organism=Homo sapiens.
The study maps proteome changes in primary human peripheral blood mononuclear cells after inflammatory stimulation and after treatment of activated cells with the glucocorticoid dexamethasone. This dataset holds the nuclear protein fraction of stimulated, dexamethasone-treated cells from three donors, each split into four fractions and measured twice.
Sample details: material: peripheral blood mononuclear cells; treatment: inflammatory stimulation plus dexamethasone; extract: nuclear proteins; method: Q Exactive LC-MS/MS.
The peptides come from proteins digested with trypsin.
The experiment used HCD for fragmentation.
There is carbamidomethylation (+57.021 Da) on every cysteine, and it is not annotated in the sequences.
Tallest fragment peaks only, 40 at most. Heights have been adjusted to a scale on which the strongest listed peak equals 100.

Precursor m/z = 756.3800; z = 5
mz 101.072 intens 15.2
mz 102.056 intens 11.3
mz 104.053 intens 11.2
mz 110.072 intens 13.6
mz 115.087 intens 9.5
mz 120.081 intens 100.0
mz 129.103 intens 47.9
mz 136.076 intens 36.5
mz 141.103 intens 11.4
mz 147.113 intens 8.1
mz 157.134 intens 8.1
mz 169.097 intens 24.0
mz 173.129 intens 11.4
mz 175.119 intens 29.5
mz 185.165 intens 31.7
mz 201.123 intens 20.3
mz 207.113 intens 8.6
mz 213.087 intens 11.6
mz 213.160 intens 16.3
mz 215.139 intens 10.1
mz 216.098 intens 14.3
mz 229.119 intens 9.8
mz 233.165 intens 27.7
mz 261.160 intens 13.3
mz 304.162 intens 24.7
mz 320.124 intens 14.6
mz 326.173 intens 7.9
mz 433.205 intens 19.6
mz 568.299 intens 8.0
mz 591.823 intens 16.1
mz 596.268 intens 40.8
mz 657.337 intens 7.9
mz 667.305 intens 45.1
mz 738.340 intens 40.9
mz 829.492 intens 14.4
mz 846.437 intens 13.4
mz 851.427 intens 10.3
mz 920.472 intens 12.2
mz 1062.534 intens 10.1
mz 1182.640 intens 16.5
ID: LVSQDNFGFDLPAVEAATKKHEAIETDIAAYEER (prob. 0.60)
Ions assigned: 101.072 imm. Q | 102.056 imm. E | 110.072 imm. H | 120.081 imm. F | 136.076 imm. Y | 141.103 internal PA-CO | 169.097 internal PA | 175.119 y1 | 185.165 a2 | 201.123 internal DL-CO | 213.160 b2 | 216.098 internal SQ | 229.119 internal DL | 304.162 y2 | 320.124 internal GFD | 326.173 internal DLP | 433.205 y3 | 596.268 y4 | 667.305 y5 | 738.340 y6 | 851.427 y7